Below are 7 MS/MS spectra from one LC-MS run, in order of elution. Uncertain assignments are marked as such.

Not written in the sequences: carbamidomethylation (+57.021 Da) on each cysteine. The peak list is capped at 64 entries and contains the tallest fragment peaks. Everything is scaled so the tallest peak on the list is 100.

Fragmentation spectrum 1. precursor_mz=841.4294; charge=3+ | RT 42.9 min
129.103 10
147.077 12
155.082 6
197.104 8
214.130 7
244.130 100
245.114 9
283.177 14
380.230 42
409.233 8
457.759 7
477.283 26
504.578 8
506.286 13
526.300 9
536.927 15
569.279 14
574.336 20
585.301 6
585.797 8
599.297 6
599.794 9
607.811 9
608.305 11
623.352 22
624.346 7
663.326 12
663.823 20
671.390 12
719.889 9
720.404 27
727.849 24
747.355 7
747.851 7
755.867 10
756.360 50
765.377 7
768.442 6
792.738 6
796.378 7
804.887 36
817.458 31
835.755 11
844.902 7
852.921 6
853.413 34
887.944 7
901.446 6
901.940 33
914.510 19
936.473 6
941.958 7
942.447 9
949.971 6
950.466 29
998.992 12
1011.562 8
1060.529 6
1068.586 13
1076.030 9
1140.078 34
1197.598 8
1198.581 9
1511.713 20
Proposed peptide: GRPQGPPQQGGHQQ[Deamidated]GPPPPPPGKPQ (50%); or GRPQGPPQQGGHQ[Deamidated]QGPPPPPPGKPQ (45%)
Ion assignments, taking the likeliest candidate: [(147.077, "y_1"), (155.082, "int GP"), (197.104, "b_2-17"), (214.130, "b_2"), (244.130, "y_2"), (283.177, "int PGK"), (380.230, "int PPGK"), (409.233, "y_8^2"), (457.759, "y_9^2"), (477.283, "int PPPGK"), (506.286, "y_10^2"), (526.300, "y_5"), (574.336, "int PPPPGK"), (599.297, "b_12^2"), (599.794, "b_12^2 13C"), (623.352, "y_6"), (663.326, "b_13^2"), (720.404, "y_7"), (727.849, "b_14^2"), (747.355, "b_15-18^2"), (747.851, "b_15-17^2"), (756.360, "b_15^2"), (796.378, "b_16-17^2"), (804.887, "b_16^2"), (817.458, "y_8"), (835.755, "precursor-17^3"), (844.902, "b_17-17^2"), (852.921, "y_17^2"), (853.413, "b_17^2"), (901.940, "b_18^2"), (914.510, "y_9"), (941.958, "b_19-17^2"), (950.466, "b_19^2"), (998.992, "b_20^2"), (1011.562, "y_10"), (1060.529, "b_11"), (1068.586, "y_11"), (1076.030, "b_22^2"), (1140.078, "b_23^2"), (1197.598, "b_12"), (1511.713, "b_15")]

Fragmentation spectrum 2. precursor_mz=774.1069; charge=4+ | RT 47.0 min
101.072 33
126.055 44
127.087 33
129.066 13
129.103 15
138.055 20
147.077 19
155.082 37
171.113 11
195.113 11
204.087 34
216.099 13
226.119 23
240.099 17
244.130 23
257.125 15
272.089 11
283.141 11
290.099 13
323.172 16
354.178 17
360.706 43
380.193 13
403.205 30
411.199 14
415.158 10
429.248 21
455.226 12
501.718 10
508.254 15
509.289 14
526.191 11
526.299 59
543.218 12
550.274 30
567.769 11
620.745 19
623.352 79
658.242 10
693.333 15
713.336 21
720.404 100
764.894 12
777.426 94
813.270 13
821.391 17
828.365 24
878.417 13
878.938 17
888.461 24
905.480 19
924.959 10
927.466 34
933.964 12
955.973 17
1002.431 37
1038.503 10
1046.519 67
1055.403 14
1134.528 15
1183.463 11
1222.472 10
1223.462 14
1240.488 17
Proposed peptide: AGDGNQDDGPQQGPPQQGGQQQQGPPPPQGK (90%)
Elemental formula: C126H193N43O49 | Theoretical neutral mass: 3092.3932 Da | Precursor error: +1.7 ppm
Ion assignments: [(101.072, "a_2"), (127.087, "int GP-28"), (129.066, "b_2"), (129.103, "y_1-18"), (155.082, "int GP"), (195.113, "int PP"), (216.099, "a_3"), (226.119, "int PQ"), (257.125, "int QQ"), (283.141, "int GPQ"), (323.172, "int PPQ"), (354.178, "int PQQ"), (360.706, "y_7^2"), (380.193, "int QGPP"), (411.199, "int GPQQ"), (415.158, "b_5"), (429.248, "y_4"), (508.254, "int PQQGP"), (526.191, "b_6-17"), (526.299, "y_5"), (543.218, "b_6"), (623.352, "y_6"), (658.242, "b_7"), (713.336, "y_28^4"), (720.404, "y_7"), (777.426, "y_8"), (813.270, "b_9-17"), (878.938, "y_17^2"), (888.461, "y_9-17"), (905.480, "y_9"), (927.466, "y_18^2"), (955.973, "y_19^2"), (1055.403, "b_11"), (1183.463, "b_12"), (1222.472, "b_13-18"), (1223.462, "b_13-17"), (1240.488, "b_13")]

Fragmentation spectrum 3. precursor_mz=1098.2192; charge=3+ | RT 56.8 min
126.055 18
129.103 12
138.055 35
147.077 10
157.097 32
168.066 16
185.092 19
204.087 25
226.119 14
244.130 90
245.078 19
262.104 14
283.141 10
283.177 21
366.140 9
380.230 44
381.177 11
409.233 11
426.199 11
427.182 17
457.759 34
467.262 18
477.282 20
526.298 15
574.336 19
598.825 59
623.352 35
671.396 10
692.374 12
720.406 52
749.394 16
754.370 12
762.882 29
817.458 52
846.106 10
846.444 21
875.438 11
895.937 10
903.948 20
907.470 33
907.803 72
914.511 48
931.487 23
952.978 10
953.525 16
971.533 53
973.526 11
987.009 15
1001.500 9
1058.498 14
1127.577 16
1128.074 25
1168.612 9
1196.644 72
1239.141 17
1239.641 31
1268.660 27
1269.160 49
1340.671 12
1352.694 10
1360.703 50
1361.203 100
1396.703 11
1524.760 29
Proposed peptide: [Carbamyl]-SQSARSPPGKPQGPPPQGGNQPQGPPPPPGKPQ (90%)
Elemental formula: C142H222N46O45 | Theoretical neutral mass: 3291.6497 Da | Precursor error: -4.2 ppm
Ion assignments: [(147.077, "y_1"), (226.119, "y_2-18"), (244.130, "y_2"), (283.141, "int PQG"), (283.177, "int PGK"), (380.230, "int PPGK"), (409.233, "y_8^2"), (457.759, "y_9^2"), (477.282, "int PPGKP"), (526.298, "y_5"), (574.336, "int PPPPGK"), (598.825, "y_12^2"), (623.352, "y_6"), (720.406, "y_7"), (817.458, "y_8"), (914.511, "y_9"), (971.533, "y_10"), (1127.577, "y_23^2"), (1128.074, "y_23^2 13C"), (1196.644, "y_12"), (1268.660, "y_26^2"), (1269.160, "y_26^2 13C"), (1360.703, "y_28^2"), (1361.203, "y_28^2 13C")]

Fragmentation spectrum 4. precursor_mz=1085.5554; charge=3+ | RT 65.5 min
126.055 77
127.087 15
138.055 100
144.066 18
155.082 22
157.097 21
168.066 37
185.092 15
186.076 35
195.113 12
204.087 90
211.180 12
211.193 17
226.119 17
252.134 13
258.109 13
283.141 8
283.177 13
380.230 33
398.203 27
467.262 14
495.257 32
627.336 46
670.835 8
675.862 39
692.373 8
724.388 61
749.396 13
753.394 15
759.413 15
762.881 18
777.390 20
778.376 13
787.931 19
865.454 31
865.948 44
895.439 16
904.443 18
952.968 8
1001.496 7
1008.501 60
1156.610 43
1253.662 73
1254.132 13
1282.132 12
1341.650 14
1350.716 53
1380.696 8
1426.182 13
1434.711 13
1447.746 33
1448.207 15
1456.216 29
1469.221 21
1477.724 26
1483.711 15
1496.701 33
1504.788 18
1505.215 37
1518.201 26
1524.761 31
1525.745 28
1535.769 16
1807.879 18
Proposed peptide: SPPGKPQGPPPQGGNQPQ[Deamidated]GPPPPPGKPQGPPPQG (80%); or anything else (20%)
Ion assignments: [(127.087, "int PG-28"), (155.082, "int PG"), (157.097, "a_2"), (185.092, "b_2"), (195.113, "int PP"), (226.119, "int PQ"), (252.134, "int PPG"), (283.141, "y_3-18"), (283.177, "int PGK"), (380.230, "int PPGK"), (398.203, "y_4"), (467.262, "b_5"), (495.257, "y_5"), (627.336, "y_13^2"), (675.862, "y_14^2"), (692.373, "b_7"), (724.388, "y_15^2"), (749.396, "b_8"), (762.881, "b_16^2"), (777.390, "y_8"), (865.948, "y_18^2"), (895.439, "b_19-18^2"), (904.443, "b_19^2"), (952.968, "b_20^2"), (1001.496, "b_21^2"), (1156.610, "y_12"), (1253.662, "y_13"), (1282.132, "y_27^2"), (1350.716, "y_14"), (1380.696, "b_29^2"), (1504.788, "y_16"), (1524.761, "b_16"), (1535.769, "y_32^2"), (1807.879, "b_19")]

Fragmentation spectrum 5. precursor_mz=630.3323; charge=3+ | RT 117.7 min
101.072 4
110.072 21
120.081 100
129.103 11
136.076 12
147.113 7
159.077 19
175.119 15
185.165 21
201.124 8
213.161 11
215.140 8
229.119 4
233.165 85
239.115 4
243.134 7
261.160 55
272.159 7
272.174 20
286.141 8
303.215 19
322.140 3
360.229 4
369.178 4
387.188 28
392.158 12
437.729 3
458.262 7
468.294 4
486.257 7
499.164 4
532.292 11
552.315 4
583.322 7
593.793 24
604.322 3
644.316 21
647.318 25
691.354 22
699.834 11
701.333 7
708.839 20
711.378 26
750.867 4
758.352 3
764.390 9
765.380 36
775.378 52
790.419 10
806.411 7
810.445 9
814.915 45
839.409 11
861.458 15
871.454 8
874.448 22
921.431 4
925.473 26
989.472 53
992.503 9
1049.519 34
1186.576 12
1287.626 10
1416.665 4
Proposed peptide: FLVIETHGMAVSWDRK (99%)
Elemental formula: C86H133N23O23S | Theoretical neutral mass: 1887.9665 Da | Precursor error: +4.5 ppm
Ion assignments: [(110.072, "imm(H)"), (120.081, "imm(F)"), (129.103, "y_1-18"), (147.113, "y_1"), (185.165, "int LV-28"), (213.161, "int LV"), (215.140, "int IE-28"), (233.165, "a_2"), (239.115, "int TH"), (243.134, "int IE"), (261.160, "b_2"), (303.215, "y_2"), (360.229, "b_3"), (593.793, "y_10^2"), (604.322, "y_4"), (644.316, "y_11^2"), (691.354, "y_5"), (699.834, "y_12-18^2"), (708.839, "y_12^2"), (765.380, "y_13^2"), (790.419, "y_6"), (814.915, "y_14^2"), (861.458, "y_7"), (871.454, "y_15^2"), (992.503, "y_8"), (1049.519, "y_9"), (1186.576, "y_10"), (1287.626, "y_11"), (1416.665, "y_12")]

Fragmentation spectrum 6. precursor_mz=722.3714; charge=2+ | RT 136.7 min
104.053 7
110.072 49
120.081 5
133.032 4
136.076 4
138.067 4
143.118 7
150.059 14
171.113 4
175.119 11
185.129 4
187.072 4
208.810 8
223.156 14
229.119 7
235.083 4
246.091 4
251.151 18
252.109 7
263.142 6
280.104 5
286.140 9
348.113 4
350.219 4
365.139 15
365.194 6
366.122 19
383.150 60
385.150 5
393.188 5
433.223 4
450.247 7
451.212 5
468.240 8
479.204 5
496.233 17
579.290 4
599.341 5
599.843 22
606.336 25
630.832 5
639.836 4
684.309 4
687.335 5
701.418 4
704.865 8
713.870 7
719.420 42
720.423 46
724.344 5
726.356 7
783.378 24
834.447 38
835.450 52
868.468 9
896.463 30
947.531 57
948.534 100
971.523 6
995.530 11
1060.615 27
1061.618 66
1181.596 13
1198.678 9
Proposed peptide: MNHLIDIGVAGFR selected as M+1 (90%)
Elemental formula: C64H103N19O17S | Theoretical neutral mass: 1441.7500 Da
Ion assignments: [(104.053, "imm(M)"), (110.072, "imm(H)"), (120.081, "imm(F)"), (143.118, "int IG-28"), (171.113, "int IG"), (175.119, "y_1"), (223.156, "int HL-28"), (229.119, "int ID"), (246.091, "b_2"), (251.151, "int HL"), (252.109, "int NH"), (286.140, "int DIG"), (365.139, "b_3-18"), (365.194, "int NHL"), (366.122, "b_3-17"), (383.150, "b_3"), (433.223, "y_4-17"), (450.247, "y_4"), (468.240, "a_4"), (479.204, "b_4-17"), (496.233, "b_4"), (599.341, "y_11^2"), (599.843, "y_11^2 13C"), (606.336, "y_6"), (719.420, "y_7"), (720.423, "y_7 13C"), (724.344, "b_6"), (834.447, "y_8"), (835.450, "y_8 13C"), (947.531, "y_9"), (948.534, "y_9 13C"), (1060.615, "y_10"), (1061.618, "y_10 13C")]

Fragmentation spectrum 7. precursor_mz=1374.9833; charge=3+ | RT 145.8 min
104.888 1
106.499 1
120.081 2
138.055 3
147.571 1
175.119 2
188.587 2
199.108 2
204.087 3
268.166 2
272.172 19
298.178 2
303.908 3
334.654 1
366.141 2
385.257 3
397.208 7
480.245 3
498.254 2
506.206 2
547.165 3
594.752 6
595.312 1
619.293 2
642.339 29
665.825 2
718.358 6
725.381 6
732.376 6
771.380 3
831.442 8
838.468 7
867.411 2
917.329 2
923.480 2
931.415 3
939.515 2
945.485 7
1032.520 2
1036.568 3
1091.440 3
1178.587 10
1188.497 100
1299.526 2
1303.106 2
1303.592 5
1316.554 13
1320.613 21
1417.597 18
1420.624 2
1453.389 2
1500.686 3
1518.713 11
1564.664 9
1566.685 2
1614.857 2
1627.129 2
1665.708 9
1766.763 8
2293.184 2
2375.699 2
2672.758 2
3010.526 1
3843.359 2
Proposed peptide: VPTCFLLNSCQPTPGLETLNLTTFTQPCCEPCLPR selected as M+1 (65%); or VPTCFLLNSCQPTPGLETLN[Deamidated]LTTFTQPCCEPCLPR (25%)
Ion assignments, taking the likeliest candidate: [(120.081, "imm(F)"), (175.119, "y_1"), (199.108, "int PT"), (268.166, "int PGL"), (272.172, "y_2"), (298.178, "b_3"), (385.257, "y_3"), (397.208, "int PGLE"), (498.254, "int PGLET"), (506.206, "int PTCF"), (547.165, "int PCCE"), (594.752, "y_9^2"), (595.312, "int PTPGLE"), (619.293, "int PTCFL"), (642.339, "y_5"), (718.358, "b_6"), (732.376, "int PTCFLL"), (771.380, "y_6"), (831.442, "b_7"), (931.415, "y_7"), (945.485, "b_8"), (1032.520, "b_9"), (1091.440, "y_8"), (1188.497, "y_9"), (1299.526, "y_10-17"), (1303.592, "b_11-17"), (1316.554, "y_10"), (1320.613, "b_11"), (1417.597, "y_11"), (1500.686, "b_13-18"), (1518.713, "b_13"), (1564.664, "y_12"), (1665.708, "y_13"), (1766.763, "y_14")]

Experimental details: Sampled organism(s): Homo sapiens. Recorded for this sample: material: stimulated saliva; extract: LysC and trypsin digest; method: nano-LC C18 reversed phase, Q Exactive HF, top12 DDA HCD. MS2 fragmentation method: HCD.